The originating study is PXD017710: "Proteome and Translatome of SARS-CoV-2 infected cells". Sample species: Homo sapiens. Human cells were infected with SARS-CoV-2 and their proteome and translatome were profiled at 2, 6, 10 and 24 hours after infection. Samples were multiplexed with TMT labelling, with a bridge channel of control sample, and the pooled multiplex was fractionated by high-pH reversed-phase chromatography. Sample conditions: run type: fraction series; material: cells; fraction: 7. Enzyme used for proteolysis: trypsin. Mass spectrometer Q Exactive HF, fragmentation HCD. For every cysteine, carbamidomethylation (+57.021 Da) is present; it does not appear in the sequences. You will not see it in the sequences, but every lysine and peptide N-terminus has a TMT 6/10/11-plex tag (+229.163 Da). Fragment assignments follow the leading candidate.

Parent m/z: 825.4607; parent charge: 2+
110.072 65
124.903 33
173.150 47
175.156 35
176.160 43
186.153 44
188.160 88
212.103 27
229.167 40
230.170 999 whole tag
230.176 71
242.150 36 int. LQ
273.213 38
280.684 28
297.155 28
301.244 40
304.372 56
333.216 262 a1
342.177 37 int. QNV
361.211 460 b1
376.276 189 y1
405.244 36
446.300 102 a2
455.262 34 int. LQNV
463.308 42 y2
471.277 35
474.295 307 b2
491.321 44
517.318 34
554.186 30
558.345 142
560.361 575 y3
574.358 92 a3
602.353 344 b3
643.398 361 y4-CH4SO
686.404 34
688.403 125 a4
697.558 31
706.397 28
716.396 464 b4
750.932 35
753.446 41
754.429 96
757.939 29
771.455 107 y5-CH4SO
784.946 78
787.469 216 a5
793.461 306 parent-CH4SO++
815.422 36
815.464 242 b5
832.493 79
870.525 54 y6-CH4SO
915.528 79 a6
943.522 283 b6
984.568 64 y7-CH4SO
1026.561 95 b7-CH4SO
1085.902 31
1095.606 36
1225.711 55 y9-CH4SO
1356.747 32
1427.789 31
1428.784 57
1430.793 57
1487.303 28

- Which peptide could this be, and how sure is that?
  1. MLQNVQM(ox)PSK 99%

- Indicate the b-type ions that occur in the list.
  b1, b2, b3, b4, b5 and b6.

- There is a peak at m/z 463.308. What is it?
  Peak m/z 463.308 -> y2: the last 2 residues (SK), charge 1+.

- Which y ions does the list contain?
  y1, y2 and y3.